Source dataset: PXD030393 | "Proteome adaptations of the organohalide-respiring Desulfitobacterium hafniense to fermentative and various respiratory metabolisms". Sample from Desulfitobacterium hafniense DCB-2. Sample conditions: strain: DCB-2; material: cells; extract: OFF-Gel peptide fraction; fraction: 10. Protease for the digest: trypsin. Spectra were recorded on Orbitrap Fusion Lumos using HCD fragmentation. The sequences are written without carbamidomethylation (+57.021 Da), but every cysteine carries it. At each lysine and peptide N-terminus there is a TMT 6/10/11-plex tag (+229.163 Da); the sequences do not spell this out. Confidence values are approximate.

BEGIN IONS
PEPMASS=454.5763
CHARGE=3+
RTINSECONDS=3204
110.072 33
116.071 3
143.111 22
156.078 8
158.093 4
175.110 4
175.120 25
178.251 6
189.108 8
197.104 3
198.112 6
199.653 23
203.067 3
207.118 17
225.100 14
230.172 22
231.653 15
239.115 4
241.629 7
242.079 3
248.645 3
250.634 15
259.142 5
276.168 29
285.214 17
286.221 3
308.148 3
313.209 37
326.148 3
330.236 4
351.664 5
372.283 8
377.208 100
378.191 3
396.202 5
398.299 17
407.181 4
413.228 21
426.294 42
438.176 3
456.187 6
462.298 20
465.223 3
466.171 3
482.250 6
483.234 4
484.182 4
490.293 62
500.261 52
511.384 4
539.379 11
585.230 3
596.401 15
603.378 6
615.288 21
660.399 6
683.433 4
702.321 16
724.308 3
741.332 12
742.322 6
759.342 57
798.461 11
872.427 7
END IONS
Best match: M(ox)ILGSDSHTR (confidence 99%)
Modifications: oxidation on M1
Formula: C53[13C]4H97N16[15N]O19S
Explained intensity: 76%
Backbone bonds with an ion: 9 of 9
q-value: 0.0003
Protein match: Aconitate hydratase domain protein (Dhaf_1133, B8FZW9)
Position in protein: 162-171
Organism: Desulfitobacterium hafniense
Residues whose order the peaks leave open: none
Peak labels: immonium H 110.072, y1-NH3 158.093, y1 175.120, int. SH-CO 197.104, y3-H2O 2+ 198.112, int. SD 203.067, y3 2+ 207.118, int. SH 225.100, cleaved tag 230.172, int. HT 239.115, y4-H2O 2+ 241.629, y4 2+ 250.634, y2-NH3 259.142, y2 276.168, y5 2+ 308.148, int. SHT 326.148, y6 2+ 351.664, b1 377.208, y3-NH3 396.202, y3 413.228, b2-CH4SO 426.294, a2 462.298, y4-H2O 482.250, y4-NH3 483.234, b2 490.293, y4 500.261, b3-CH4SO 539.379, b4-CH4SO 596.401, b3 603.378, y5 615.288, b4 660.399, b5-CH4SO 683.433, y6 702.321, y7-H2O 741.332, y7-NH3 742.322, y7 759.342, b6-CH4SO 798.461, y8 872.427